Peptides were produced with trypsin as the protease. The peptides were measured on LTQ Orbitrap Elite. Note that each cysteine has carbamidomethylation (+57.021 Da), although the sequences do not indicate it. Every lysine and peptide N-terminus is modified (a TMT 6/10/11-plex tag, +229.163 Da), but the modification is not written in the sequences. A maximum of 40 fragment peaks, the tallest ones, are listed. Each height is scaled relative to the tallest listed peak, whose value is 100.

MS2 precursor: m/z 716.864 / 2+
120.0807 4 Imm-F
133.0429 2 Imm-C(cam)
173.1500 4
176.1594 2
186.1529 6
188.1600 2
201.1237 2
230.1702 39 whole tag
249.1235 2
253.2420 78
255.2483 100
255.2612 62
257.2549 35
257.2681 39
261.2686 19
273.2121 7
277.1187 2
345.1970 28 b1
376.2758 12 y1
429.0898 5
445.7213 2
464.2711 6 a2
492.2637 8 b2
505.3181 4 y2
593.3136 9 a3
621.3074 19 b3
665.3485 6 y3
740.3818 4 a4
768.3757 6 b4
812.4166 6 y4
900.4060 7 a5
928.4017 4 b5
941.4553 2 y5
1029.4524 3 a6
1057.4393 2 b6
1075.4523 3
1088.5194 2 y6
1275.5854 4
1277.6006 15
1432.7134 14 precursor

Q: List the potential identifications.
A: DFEFCEK (confidence 99%)

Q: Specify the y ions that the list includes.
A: y1, y2, y3, y4, y5 and y6.

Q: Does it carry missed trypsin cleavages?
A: None.

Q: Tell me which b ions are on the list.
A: b1, b2, b3, b4, b5 and b6.

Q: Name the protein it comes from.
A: Zgc:64106 (A0A3Q2EBU8), residues 310 to 316.